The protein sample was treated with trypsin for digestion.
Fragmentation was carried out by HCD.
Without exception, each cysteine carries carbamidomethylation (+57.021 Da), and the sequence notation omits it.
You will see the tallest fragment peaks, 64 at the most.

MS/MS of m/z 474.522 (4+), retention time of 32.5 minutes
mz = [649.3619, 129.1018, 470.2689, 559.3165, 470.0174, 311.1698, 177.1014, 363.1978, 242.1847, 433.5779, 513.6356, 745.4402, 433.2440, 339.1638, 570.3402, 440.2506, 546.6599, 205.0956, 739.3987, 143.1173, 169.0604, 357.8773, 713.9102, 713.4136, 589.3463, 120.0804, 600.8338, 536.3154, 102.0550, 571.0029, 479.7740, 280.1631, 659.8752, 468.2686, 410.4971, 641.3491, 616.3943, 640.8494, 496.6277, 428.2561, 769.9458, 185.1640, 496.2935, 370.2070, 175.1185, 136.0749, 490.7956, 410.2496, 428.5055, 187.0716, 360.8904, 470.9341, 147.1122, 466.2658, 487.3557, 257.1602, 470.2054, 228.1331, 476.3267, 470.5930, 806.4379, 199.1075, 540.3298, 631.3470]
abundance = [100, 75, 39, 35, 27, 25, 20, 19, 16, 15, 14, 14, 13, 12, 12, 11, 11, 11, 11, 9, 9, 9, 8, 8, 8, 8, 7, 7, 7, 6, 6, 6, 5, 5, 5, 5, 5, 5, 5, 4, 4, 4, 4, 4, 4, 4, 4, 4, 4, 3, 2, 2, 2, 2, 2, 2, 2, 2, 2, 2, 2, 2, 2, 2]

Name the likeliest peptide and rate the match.
1. EGAVLKPELKRDPVSTR | 0.99

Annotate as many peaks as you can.
649.3619 is y(11)(2+), 470.2689 is precursor-18(4+) iso1, 559.3165 is y(5), 470.0174 is precursor-18(4+), 363.1978 is y(3), 242.1847 is internal LK, 433.5779 is y(11)(3+) iso1, 513.6356 is y(13)(3+), 433.2440 is y(11)(3+), 339.1638 is b(4)-18, 570.3402 is y(15)(3+), 546.6599 is y(14)(3+), 169.0604 is b(2)-18, 357.8773 is y(9)(3+), 713.9102 is y(12)(2+) iso1, 713.4136 is y(12)(2+), 589.3463 is y(16)(3+), 600.8338 is y(10)(2+), 536.3154 is y(9)(2+), 102.0550 is a(1), 479.7740 is y(8)(2+), 280.1631 is y(5)(2+), 659.8752 is b(12)-18(2+), 410.4971 is y(14)(4+) iso1, 641.3491 is y(11)-17(2+) iso1, 640.8494 is y(11)-17(2+), 769.9458 is y(13)(2+), 175.1185 is y(1), 410.2496 is y(14)(4+), 187.0716 is b(2), 228.1331 is internal GAV, 806.4379 is b(8)-18